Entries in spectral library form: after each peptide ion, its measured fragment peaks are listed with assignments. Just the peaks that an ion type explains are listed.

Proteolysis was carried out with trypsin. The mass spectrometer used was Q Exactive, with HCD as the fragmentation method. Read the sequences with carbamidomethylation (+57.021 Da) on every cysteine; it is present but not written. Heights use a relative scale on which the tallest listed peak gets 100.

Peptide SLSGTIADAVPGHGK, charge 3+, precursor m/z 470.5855
110.071 [15] immonium H; 129.102 [23] y1-H2O; 130.086 [10] y1-NH3; 147.113 [19] y1; 173.128 [100] a2; 201.123 [15] b2
204.134 [7] y2; 228.097 [11] int. SGT-H2O; 246.107 [14] int. SGT; 248.136 [10] y5²⁺; 292.140 [9] int. PGH; 341.189 [16] y3
349.161 [6] int. PGHG; 398.212 [7] y4; 426.223 [4] y9²⁺; 495.266 [82] y5; 594.331 [7] y6; 665.375 [6] y7
780.395 [11] y8; 851.432 [14] y9
Confidence: 99%